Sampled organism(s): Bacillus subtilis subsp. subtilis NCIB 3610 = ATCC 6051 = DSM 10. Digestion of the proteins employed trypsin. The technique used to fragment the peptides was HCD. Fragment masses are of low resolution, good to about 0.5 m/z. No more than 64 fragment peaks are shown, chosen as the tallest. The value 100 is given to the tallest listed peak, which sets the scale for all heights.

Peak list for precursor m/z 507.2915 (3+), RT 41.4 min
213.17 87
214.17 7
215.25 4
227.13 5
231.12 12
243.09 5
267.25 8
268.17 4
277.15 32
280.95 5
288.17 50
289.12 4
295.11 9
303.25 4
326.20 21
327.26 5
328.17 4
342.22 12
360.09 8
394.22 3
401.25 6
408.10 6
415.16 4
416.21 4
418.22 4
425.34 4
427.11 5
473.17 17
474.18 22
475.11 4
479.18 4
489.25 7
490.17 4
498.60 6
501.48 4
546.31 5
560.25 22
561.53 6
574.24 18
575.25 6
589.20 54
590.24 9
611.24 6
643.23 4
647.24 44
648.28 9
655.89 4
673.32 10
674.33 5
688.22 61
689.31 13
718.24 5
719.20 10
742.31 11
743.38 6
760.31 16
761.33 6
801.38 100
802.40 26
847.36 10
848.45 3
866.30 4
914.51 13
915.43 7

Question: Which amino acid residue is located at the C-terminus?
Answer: Arginine (R).

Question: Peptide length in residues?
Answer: 15 residues.

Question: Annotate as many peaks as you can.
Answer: 288.17 is b_6^2 | 342.22 is a_4 | 416.21 is y_3 | 427.11 is b_5 | 473.17 is y_4 | 474.18 is y_9^2 | 560.25 is y_5 | 574.24 is b_6 | 575.25 is b_6+i | 647.24 is y_6 | 648.28 is y_6+i | 673.32 is b_7 or b_14^2 | 742.31 is b_8-H2O or y_7-H2O | 760.31 is y_7 or b_8 | 847.36 is y_8 | 848.45 is y_8+i

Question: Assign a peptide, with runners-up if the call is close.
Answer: KAGLGFVSLSSGLQR
P(correct): 99%

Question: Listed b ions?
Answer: b5 and b6.

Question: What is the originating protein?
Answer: Uncharacterized N-acetyltransferase YhdJ (yhdJ, O07579), residues 104 to 118.

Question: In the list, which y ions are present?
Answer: y3, y4, y5, y6, y8 and y9.

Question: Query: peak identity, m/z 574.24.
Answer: The peak at m/z 574.24 is b_6: the first 6 residues (KAGLGF), charge 1+.